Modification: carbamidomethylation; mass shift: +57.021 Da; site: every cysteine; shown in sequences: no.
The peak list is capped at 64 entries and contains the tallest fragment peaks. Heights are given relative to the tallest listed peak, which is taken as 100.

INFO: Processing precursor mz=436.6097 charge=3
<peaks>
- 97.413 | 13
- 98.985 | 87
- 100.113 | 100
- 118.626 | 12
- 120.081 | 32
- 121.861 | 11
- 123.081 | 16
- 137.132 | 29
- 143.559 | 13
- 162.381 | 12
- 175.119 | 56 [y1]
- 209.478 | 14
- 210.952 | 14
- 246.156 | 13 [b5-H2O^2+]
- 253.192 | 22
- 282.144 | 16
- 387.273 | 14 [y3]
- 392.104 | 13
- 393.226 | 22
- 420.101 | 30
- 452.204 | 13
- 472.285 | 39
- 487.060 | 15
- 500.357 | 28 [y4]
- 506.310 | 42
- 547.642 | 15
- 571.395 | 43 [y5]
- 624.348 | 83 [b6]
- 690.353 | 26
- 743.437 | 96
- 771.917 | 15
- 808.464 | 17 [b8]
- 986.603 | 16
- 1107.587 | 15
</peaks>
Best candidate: ALRPADIAILVR (0.90)
Formula: C59H106N18O15; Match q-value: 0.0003

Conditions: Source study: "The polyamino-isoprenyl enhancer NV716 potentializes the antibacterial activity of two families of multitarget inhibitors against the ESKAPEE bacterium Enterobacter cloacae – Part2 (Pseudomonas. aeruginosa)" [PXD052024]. The analysed material came from Pseudomonas aeruginosa BWHPSA046. Sample conditions: strain: PAO1; material: total cell lysate; extract: streptavidin enrichment of desthiobiotin-clicked proteins. Protease for the digest: trypsin. The instrument used was Q Exactive Plus. The peak lists were processed by MaxQuant, which moves fragments of known charge to their 1+ m/z.